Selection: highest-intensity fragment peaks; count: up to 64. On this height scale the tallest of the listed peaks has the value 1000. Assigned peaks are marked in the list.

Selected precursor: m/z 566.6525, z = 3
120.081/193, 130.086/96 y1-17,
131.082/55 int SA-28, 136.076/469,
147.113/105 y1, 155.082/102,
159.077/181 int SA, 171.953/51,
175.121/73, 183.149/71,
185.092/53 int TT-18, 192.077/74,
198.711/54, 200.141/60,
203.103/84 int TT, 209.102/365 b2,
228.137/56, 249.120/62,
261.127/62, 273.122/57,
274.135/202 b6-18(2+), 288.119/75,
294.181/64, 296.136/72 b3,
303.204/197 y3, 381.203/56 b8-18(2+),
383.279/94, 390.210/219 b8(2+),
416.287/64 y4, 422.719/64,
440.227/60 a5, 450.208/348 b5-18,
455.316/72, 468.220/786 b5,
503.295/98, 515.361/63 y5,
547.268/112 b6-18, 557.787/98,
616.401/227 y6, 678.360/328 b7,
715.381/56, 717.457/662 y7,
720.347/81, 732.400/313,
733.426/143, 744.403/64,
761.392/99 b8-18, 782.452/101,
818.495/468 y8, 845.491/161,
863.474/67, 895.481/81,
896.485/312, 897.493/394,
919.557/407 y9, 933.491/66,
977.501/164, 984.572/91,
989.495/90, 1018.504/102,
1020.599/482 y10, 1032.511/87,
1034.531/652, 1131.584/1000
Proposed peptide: AHSATPITTTTTVIGVK
Confidence in the match: 0.99
Other possibilities: none found
Modified residues: none
Elemental formula: C74H128N20O25
Monoisotopic mass: 1696.9359 Da
Precursor error: -0.2 ppm
Explained intensity: 49%
Cleavages seen: 12 of 16

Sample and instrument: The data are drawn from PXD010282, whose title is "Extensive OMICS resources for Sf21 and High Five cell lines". Species listed for the study: Spodoptera frugiperda and Trichoplusia ni. The sample: strain: High Five; material: cells; extract: tryptic peptides, high pH reversed-phase prefractionated; method: MaxQuant Andromeda peak list, HCD FTMS. Digestion: trypsin. Peaks come from MaxQuant's processed lists, in which most multiply charged fragments are given as 1+.